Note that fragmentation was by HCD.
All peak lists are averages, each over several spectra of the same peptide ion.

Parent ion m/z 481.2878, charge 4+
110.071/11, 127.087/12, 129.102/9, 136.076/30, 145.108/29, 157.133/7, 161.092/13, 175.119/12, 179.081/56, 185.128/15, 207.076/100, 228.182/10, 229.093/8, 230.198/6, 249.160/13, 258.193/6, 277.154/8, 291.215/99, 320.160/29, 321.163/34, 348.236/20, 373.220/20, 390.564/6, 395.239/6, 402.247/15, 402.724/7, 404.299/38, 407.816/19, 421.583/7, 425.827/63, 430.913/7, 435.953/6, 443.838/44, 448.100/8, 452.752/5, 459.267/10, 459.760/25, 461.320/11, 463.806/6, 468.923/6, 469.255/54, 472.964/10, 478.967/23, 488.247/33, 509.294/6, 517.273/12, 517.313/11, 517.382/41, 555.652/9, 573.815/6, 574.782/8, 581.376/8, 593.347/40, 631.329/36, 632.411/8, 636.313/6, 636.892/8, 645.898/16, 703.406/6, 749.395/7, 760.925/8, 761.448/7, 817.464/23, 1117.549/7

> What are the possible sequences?
[iTRAQ4plex]-LDDEK[iTRAQ4plex]K[iTRAQ4plex]EDLLK[iTRAQ4plex] (confidence 99%)

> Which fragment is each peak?
145.11 is tag ion | 230.20 is a1+ | 258.19 is b1+ | 291.22 is y1+ | 373.22 is b2+ | 404.30 is y2+ | 430.91 is b7+++ | 435.95 is y7+++ | 469.26 is b8+++ | 478.97 is y8+++ | 488.25 is b3+ | 517.27 is int. DEK[iTRAQ4plex] | 517.38 is y3+ | 555.65 is y10+++ | 632.41 is y4+ | 761.45 is y5+

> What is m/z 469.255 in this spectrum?
m/z 469.255 represents b8+++, namely the first 8 residues (LDDEKKED), charge 3+.

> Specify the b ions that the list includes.
b1, b2, b3, b7 and b8.